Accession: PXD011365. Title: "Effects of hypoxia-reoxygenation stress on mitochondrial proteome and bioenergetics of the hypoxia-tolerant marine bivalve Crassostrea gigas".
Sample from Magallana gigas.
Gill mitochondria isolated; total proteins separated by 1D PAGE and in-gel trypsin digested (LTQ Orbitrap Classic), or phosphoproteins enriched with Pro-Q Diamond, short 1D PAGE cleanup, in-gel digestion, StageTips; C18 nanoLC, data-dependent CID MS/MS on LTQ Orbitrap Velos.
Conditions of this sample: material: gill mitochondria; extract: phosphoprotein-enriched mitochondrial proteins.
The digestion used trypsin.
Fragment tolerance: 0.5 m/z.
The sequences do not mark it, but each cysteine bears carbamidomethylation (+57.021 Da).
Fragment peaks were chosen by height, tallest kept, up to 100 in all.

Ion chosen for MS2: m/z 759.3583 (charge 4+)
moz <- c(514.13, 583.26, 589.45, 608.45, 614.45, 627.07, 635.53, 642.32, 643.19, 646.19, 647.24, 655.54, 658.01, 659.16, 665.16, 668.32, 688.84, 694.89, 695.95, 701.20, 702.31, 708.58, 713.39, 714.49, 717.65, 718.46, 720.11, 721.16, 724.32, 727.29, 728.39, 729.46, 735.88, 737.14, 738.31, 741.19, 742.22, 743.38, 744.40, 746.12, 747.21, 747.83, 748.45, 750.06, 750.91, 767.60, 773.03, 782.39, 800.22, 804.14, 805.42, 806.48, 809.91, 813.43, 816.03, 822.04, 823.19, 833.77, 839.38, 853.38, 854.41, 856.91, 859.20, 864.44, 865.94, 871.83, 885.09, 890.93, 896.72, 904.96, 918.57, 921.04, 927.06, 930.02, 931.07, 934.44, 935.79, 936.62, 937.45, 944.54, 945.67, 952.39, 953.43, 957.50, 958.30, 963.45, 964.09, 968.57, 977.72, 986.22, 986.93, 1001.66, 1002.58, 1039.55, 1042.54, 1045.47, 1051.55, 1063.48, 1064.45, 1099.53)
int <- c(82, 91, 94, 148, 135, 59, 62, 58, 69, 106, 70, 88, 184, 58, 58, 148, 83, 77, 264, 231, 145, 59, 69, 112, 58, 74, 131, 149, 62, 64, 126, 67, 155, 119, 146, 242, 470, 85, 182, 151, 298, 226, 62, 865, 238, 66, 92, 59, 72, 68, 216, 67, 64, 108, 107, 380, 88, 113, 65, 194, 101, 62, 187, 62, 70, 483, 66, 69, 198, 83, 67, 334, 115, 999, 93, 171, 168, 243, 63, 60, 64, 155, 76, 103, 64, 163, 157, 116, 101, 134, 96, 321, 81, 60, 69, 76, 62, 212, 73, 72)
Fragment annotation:
589.45  y(5)
718.46  y(6)
805.42  y(7)
934.44  y(8)
1063.48  y(9)
952.39  y(16)^2
1045.47  y(9)-18
921.04  b(16)-18^2
930.02  b(16)^2 or b(24)^3
806.48  y(7) M+1
1064.45  y(9) M+1
Best match: EAEESQKEAEDLKENQIEESEELVTK
How sure: 65%
Close rivals: EDFKEAENCYHLALHAGQQQFNEKK (prob. 35%)